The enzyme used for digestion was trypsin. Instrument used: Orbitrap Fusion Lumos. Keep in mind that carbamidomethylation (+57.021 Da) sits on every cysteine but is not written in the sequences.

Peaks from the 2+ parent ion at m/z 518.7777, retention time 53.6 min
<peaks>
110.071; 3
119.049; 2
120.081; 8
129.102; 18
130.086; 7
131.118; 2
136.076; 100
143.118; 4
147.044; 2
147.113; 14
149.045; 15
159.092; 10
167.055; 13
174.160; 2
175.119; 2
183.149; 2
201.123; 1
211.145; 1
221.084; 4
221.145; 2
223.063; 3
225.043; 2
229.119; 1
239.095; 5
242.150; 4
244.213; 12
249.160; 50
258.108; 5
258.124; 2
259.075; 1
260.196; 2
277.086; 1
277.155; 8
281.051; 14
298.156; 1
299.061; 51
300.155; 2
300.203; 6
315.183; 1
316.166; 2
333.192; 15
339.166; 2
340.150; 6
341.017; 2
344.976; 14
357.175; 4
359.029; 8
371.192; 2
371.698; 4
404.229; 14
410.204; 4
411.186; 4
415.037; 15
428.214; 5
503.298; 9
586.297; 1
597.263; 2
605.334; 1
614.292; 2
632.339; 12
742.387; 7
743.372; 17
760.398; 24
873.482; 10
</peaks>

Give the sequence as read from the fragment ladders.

The 2+ precursor ion, m/z 518.7777, has neutral mass 1035.541 Da.

We read the y series from the C-terminus, starting from water plus a proton (19.018):
y1 147.113: +128.095 = K
y2 333.192: +186.079 = W
y3 404.229: +71.037 = A
y4 503.298: +99.069 = V
y5 632.339: +129.041 = E
y6 760.398: +128.059 = Q
y7 873.482: +113.084 = L/I
Interval from the last y ion to the full peptide (MH+): 163.07 = Y

Peptide matched to the spectrum: YLQEVAWK, computed mass 1035.539 Da. Caveat: nothing in these steps tells L from I.

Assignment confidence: secure
Peak annotations:
- 136.076: immonium Y
- 249.160: a(2)
- 760.398: y(6)
- 129.102: y(1)-H2O
- 743.372: y(6)-NH3
- 333.192: y(2)
- 147.113: y(1)
- 404.229: y(3)
- 632.339: y(5)
- 159.092: immonium W
- 873.482: y(7)
- 503.298: y(4)
- 277.155: b(2)
- 130.086: y(1)-NH3
- 742.387: y(6)-H2O
- 428.214: internal QEVA
- 258.108: internal QE
- 371.698: y(6)-H2O++
- 357.175: internal QEV
- 242.150: internal LQ
- 300.155: internal EVA
- 258.124: internal AW
- 339.166: internal QEV-H2O
- 371.192: internal LQE
- 316.166: y(2)-NH3
- 201.123: internal EV-CO
- 229.119: internal EV
- 315.183: y(2)-H2O